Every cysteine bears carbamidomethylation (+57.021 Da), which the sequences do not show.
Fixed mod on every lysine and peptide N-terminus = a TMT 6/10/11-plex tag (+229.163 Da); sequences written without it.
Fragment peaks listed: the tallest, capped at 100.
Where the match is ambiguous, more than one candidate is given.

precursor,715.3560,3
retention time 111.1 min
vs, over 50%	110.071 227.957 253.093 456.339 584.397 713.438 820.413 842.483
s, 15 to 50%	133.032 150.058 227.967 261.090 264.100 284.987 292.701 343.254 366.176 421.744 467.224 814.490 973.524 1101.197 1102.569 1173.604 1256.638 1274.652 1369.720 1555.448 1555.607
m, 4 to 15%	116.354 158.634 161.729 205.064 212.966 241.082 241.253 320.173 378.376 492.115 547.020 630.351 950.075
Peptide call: LLQEEMEATLHDIQNM
Confidence: 99%
Competing matches: nothing close
Mods: only the fixed ones
Chemical formula: C88[13C]4H151N22[15N]O31S2
Monoisotopic mass: 2143.0492 Da
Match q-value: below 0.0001
Neutral mass: 2143.046 Da
Stretches of unproven order: L10-D12, I13-Q14
Marked peaks: 110.071: imm. H, 150.058: y1+, 253.093: HD internal, 261.090: EM internal, 264.100: y2+, 343.254: b1+, 366.176: LHD internal, 456.339: b2+, 467.224: TLHD internal, 584.397: b3+, 713.438: b4+, 814.490: a5+, 820.413: b12++, 842.483: b5+, 973.524: b6+, 1102.569: b7+, 1173.604: b8+, 1256.638: b9-H2O+, 1274.652: b9+, 1369.720: b10-H2O+

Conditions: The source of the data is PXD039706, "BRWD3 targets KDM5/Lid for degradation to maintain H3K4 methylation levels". The specimen is from Drosophila melanogaster. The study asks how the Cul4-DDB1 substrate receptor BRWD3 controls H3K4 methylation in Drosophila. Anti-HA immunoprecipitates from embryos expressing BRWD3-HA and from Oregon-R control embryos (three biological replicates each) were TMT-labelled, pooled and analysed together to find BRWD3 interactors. 18-24 h embryos lysed in NP40 buffer; anti-HA magnetic bead IP; methanol/chloroform precipitation, trypsin digestion, TMT10plex labelling, pooled; MudPIT (C18/SCX) nanoLC-MS/MS with data-dependent HCD on Orbitrap. Recorded for this sample: material: embryos; time: 18-24 h after egg laying; extract: anti-HA immunoprecipitation; mixed conditions: BRWD3-HA IP and Oregon-R control IP, 3 replicates each. Proteins were digested with trypsin. Spectra from Orbitrap Fusion, fragmentation method HCD.